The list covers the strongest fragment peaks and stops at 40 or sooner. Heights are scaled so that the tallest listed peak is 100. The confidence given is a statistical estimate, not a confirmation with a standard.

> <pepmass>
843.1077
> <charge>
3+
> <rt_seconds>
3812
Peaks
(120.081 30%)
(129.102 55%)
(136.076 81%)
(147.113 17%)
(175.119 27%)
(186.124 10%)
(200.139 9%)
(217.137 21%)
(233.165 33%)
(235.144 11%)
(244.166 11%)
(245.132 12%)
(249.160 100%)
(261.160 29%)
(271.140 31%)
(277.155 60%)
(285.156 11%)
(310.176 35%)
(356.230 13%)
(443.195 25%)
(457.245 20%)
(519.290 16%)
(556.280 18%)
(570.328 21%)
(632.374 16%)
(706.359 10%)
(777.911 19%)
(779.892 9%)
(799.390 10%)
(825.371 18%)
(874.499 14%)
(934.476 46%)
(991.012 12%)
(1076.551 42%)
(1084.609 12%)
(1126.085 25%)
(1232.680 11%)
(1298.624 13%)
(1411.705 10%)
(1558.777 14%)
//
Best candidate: IYVGNLPTDVREKDLEDLFYK (probable)
Modified residues: none
Monoisotopic mass: 2526.3006 Da
Bonds covered: 9 of 20
Source protein: Serine/arginine-rich splicing factor 9 (SRSF9, Q13242)
Protein positions: 16-36
Organism: Homo sapiens
Observed mass: 2526.301 Da
Residues the ladder does not order: I1-Y2, G4-N5, P7-D9, V10-D17
Peaks accounted for: y1 +K 147.113, y2 +Y 310.176, y3 +F 457.245, y4 +L 570.328, y12++ 777.911, y15++ +PTD 934.476, y16++ +L 991.012, y18++ +GN 1076.551, y19++ +V 1126.085, b2 +IY 277.155, y1-H2O 129.102, a2 249.160, int LF-CO 233.165, int LF 261.160, int VGN 271.140, int GNL 285.156, F immonium 120.081, Y immonium 136.076

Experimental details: The sample derives from Homo sapiens. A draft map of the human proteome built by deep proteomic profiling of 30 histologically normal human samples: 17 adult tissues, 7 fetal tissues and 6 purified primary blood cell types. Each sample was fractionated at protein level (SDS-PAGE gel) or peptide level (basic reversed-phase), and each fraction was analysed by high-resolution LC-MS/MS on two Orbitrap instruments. Recorded for this sample: clinical group: histologically normal; time: adult; material: natural killer cells; extract: basic reversed-phase peptide fractionation; method: basic reversed-phase fractionation, LTQ Orbitrap Elite; fraction: 19. The protease used was trypsin. Frag. method: HCD.